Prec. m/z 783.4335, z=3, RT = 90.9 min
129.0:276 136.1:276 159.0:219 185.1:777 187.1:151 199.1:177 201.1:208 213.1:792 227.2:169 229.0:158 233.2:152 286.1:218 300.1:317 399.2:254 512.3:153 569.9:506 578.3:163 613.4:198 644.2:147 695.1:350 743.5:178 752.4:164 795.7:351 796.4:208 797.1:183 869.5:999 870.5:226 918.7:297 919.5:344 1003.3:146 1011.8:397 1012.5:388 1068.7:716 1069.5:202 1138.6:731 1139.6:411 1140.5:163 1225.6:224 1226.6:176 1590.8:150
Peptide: VILGEVFSDYSPAQVVVKELR (99%)
Modifications: none; Molecular formula: C108H174N26O32; Calculated monoisotopic mass: 2347.2787 Da; Error: -0.0 ppm; Intensity explained: 69%; Bonds covered: 11 of 20; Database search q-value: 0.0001; Protein match: Serine/threonine-protein kinase LMTK3 (Lmtk3, Q5XJV6); Residues the ladder does not order: V1-I2, G4-E5, P12-V15, V17-R21
Identified fragments:
ion	m/z
y_15^2	869.5
b_2	213.1
a_2	185.1
y_10	1138.6
y_19^2	1068.7
y_10^2	569.9
y_10 isotope	1139.6
y_18^2	1011.8
y_14^2	795.7
y_12^2	695.1
y_16^2	919.5
imm Y	136.1
y_3-18	399.2
y_11	1225.6
y_11^2	613.4
y_6	743.5
y_11 isotope	1226.6
y_13^2	752.4
b_5	512.3
y_14	1590.8
y_5	644.2
y_18-18^2 or y_18-17^2	1003.3

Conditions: The specimen is from Mus musculus. Digestion enzyme: trypsin. The instrument in this experiment was Orbitrap Fusion; ions were fragmented by HCD. Low-resolution MS/MS; allow 0.5 m/z on fragment masses.